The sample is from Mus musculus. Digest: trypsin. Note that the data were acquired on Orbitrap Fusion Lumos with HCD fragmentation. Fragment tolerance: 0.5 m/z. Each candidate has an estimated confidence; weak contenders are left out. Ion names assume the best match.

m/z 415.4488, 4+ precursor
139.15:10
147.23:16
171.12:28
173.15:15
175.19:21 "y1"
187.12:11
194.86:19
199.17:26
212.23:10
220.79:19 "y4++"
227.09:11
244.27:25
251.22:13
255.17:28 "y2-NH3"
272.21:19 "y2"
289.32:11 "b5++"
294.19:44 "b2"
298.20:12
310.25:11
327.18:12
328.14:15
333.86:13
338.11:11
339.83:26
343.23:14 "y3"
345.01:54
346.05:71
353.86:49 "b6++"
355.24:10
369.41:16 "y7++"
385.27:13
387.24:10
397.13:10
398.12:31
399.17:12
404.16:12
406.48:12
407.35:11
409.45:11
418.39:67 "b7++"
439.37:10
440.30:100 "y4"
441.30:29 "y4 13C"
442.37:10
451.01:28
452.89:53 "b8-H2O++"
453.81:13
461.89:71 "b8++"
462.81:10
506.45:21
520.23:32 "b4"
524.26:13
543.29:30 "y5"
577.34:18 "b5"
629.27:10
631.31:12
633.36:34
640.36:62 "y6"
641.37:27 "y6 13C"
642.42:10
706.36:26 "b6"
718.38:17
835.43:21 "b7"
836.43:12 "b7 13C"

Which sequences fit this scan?
RHPEGEESPPCPAPR - firm, 99%

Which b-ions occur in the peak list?
b2, b4, b5, b6, b7 and b8.

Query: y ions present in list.
y1, y2, y3, y4, y5, y6 and y7.